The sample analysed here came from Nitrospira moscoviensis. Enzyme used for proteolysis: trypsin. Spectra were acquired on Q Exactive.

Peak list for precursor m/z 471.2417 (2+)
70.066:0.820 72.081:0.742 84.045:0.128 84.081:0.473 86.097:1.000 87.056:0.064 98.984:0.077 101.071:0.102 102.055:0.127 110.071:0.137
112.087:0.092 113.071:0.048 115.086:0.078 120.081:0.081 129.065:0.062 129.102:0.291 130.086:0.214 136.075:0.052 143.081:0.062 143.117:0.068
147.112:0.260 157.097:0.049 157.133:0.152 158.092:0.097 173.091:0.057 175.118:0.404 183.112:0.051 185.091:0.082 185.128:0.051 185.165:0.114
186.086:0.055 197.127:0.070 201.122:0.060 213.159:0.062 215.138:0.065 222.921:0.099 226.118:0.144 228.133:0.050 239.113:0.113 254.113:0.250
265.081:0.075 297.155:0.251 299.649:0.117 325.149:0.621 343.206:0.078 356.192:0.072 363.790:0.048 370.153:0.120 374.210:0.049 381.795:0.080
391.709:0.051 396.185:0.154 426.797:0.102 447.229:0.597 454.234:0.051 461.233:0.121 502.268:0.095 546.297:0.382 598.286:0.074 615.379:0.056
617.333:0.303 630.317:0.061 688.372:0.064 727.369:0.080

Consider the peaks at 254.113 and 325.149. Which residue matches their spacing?
Subtraction gives 71.036, which matches the residue mass of alanine (A) (71.037).

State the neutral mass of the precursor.
It is 940.469 Da, since (m/z − 1.00728) × 2 gives that value.

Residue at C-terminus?
Arginine [R].

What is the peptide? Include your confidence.
(pyro)-QAAAAVGQSR
Est. probability: 99%

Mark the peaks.
72.081 = immonium V | 325.149 = b4 | 447.229 = y4 | 175.118 = y1 | 546.297 = y5 | 617.333 = y6 | 297.155 = a4 | 254.113 = b3 | 396.185 = b5 | 226.118 = a3 | 84.045 = a1 | 101.071 = immonium Q | 158.092 = y1-NH3 | 112.087 = immonium R-NH3 | 356.192 = internal AVGQ | 688.372 = y7 | 228.133 = internal AVG